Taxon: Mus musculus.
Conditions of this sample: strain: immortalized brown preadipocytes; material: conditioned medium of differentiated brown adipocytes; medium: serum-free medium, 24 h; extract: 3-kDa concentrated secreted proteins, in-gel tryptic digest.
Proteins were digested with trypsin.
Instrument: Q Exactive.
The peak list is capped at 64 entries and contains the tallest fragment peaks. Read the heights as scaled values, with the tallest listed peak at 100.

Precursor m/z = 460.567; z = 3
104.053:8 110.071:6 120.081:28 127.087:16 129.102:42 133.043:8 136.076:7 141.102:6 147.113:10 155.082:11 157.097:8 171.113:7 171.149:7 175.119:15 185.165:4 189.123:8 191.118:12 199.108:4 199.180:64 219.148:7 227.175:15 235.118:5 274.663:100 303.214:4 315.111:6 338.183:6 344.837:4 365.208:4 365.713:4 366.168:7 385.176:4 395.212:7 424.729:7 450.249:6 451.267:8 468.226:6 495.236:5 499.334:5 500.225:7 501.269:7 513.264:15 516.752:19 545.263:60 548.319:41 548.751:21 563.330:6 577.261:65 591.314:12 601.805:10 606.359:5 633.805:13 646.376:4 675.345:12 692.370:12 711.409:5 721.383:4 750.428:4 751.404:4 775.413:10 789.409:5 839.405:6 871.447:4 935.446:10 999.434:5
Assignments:
104.05	M immonium
133.04	C(cam) immonium
175.12	y1
199.18	a2
227.18	b2
303.21	y2
315.11	internal GPC[+57.0215]
338.18	y5-17^2+
366.17	y8^3+
385.18	y9^3+
450.25	y3
468.23	y7-64^2+
499.33	y4-64
500.23	y7^2+
516.75	y8-64^2+
545.26	y9-64^2+
548.75	y8^2+
563.33	y4
577.26	y9^2+
601.81	y10-64^2+
633.81	y10^2+
675.35	y5-17
692.37	y5
775.41	y6-64
839.41	y6
935.45	y7-64
999.43	y7
Candidates, best first:
  LLGPC[+57.0215]M[+15.9949]EIM[+15.9949]KR (99%)
Formula: C57H102N16O17S3
Matched intensity: 48%
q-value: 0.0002
Source protein: cAMP-dependent protein kinase type II-beta regulatory subunit (Prkar2b, P31324)
Residues: 382-392
Residues whose order the peaks leave open: none